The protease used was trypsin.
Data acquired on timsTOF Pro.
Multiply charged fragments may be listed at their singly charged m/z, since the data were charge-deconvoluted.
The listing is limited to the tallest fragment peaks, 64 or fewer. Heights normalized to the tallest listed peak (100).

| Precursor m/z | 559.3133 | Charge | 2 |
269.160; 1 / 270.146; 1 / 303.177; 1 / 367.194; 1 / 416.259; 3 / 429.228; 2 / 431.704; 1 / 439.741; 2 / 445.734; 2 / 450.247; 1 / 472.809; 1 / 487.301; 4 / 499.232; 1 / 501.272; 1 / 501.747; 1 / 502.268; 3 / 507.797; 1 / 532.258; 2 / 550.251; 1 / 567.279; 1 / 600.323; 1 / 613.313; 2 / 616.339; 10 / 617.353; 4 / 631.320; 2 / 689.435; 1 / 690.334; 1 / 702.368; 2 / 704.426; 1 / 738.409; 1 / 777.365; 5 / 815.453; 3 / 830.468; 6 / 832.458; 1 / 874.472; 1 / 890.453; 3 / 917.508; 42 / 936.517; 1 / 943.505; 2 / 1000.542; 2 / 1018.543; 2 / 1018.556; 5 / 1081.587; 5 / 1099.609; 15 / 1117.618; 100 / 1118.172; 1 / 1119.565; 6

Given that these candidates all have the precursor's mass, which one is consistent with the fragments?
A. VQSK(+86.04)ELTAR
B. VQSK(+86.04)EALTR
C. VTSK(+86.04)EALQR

It's C: VTSK(+86.04)EALQR. In terms of matched b and y ions, the counts are 2 for A, 2 for B and 11 for C.

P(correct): 0.90
Assignments:
1117.618: p
917.508: y7
616.339: y5
830.468: y6
1018.556: y8
487.301: y4
815.453: b7
416.259: y3
702.368: b6
613.313: b5-H2O
943.505: b8
631.320: b5
532.258: internal TSK(+86.04)E
1000.542: y8-H2O
450.247: y7-H2O++
501.272: y8-NH3++
270.146: b3-H2O
303.177: y2